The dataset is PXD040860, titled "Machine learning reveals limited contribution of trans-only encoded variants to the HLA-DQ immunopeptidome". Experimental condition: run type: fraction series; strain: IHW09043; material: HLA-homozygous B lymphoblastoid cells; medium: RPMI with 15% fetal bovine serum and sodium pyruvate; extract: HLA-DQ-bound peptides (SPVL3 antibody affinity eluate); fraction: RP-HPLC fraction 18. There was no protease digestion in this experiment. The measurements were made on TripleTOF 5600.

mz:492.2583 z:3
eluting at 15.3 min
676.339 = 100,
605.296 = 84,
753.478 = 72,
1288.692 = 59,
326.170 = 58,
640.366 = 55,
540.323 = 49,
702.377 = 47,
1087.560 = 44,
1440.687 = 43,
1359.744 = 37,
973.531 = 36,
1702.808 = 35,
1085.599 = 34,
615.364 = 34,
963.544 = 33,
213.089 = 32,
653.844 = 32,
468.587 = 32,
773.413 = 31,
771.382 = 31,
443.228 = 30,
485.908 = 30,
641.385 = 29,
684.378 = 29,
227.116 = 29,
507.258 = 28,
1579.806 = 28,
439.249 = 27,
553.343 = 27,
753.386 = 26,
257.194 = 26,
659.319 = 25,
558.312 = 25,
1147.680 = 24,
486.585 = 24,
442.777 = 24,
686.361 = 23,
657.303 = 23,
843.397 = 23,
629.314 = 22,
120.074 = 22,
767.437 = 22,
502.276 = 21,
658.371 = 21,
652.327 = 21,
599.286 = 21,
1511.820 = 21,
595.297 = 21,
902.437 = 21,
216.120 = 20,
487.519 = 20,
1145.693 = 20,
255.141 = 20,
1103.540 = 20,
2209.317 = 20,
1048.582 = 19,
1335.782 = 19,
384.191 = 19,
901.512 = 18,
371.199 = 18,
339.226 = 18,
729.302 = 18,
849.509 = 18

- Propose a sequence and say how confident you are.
  APEEFKASINRVN
ID confidence: 99%

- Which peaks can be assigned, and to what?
  371.199: y3-17
486.585: prec-17^3
502.276: y4
615.364: y5
653.844: y11^2
684.378: y6-18
702.377: y6
773.413: y7
843.397: b8-17
901.512: y8
1048.582: y9
1087.560: b10